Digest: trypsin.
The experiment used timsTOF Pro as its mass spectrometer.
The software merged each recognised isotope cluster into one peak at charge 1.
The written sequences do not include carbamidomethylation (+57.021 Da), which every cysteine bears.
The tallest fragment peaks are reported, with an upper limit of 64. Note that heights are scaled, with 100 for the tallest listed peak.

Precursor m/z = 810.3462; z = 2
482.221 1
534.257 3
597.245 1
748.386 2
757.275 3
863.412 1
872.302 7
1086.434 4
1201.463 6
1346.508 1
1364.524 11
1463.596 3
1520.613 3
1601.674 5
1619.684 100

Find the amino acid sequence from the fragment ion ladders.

The precursor m/z of 810.3462 at charge 2+ translates to a neutral mass of 1618.678 Da.

y series, read from the C-terminus, starting from water plus a proton (19.018):
y(n) 482.221: +463.203 = a gap (residues unknown)
y(n) 597.245: +115.024 = D
y(n) 757.275: +160.030 = C(+57.02)
y(n) 872.302: +115.027 = D
y(n) 1086.434: +214.132 = a gap that may be L/I + T (this step gives no order)
y(n) 1201.463: +115.029 = D
y(n) 1364.524: +163.061 = Y
y(n) 1463.596: +99.072 = V
y(n) 1520.613: +57.017 = G
Between the last y ion and the whole peptide (MH+): 99.07 = V

Starting from a proton (1.007), the b series reads from the N-terminus:
b(n) 534.257: +533.250 = a gap (residues unknown)
b(n) 748.386: +214.129 = a gap that may be L/I + T (this step gives no order)
b(n) 863.412: +115.026 = D

Combined: VGVYD[214.129]DCD[463.203]. These steps give only the mass of each gap.

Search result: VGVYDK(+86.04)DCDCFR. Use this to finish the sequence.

214.129 = K(+86.04) (calculated 214.132)
463.203 = C(+57.02)FR (calculated 463.200)
Peptide mass: 1618.676 Da (calculated).

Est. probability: 90%
Identified fragments: y3 = 482.221, y4 = 597.245, y5 = 757.275, y6 = 872.302, y7 = 1086.434, y8 = 1201.463, y9 = 1364.524, y10 = 1463.596, y11 = 1520.613, b5 = 534.257, b6 = 748.386, b7 = 863.412, y9-H2O = 1346.508, prec = 1619.684